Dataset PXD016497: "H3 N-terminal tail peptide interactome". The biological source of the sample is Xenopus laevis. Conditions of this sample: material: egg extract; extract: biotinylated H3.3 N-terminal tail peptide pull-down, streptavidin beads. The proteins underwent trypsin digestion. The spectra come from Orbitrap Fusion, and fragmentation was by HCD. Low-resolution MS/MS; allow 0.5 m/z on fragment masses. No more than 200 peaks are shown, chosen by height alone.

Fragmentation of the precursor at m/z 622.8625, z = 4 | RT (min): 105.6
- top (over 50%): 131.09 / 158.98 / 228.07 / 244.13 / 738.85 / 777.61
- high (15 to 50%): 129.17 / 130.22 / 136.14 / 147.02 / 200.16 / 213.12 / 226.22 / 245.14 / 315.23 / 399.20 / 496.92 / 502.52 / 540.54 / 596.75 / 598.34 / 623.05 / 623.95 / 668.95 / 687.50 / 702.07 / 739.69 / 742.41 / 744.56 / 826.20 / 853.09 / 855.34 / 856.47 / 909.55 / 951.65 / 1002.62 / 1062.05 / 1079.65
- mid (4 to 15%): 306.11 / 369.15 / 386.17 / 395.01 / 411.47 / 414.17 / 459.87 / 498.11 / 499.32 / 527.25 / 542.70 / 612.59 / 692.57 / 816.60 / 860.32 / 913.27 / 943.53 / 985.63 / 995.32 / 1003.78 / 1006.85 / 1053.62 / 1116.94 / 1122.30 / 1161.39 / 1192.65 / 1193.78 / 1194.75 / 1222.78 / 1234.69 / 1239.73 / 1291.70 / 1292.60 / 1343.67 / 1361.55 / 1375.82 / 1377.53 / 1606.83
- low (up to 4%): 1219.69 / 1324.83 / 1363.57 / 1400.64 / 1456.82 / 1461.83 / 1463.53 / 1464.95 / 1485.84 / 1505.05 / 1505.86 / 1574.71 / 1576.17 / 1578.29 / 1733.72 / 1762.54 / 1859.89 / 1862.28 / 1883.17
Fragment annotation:
mz,ion
129.17,y(1)-H2O
131.09,a(2)
147.02,y(1)
226.22,y(2)-H2O
244.13,y(2)
315.23,y(3)
369.15,b(4)-NH3
386.17,b(4)
496.92,y(9) 2+
540.54,y(10) 2+
542.70,b(10) 2+
596.75,y(11) 2+
668.95,y(18) 3+
702.07,y(19) 3+
742.41,y(7)
744.56,y(20) 3+
777.61,y(21) 3+
853.09,y(16) 2+
855.34,y(8)
909.55,y(17) 2+
1002.62,y(18) 2+
1079.65,y(10)
1192.65,y(11)
1291.70,y(12)
1461.83,y(14)
1859.89,b(17)
Sequence: SAVQVWLKDGIVLSHLINSLAPK
Certainty: near certain
Other possibilities: nothing close
Modifications: none | Calculated mass: 2487.4213 Da | Mass error: -0.2 ppm | Explained intensity: 45% | Bonds covered: 18 of 22 | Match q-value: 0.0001 | Species: Xenopus laevis | Residues the ladder does not order: S1-A2, K8-D9, N18-L20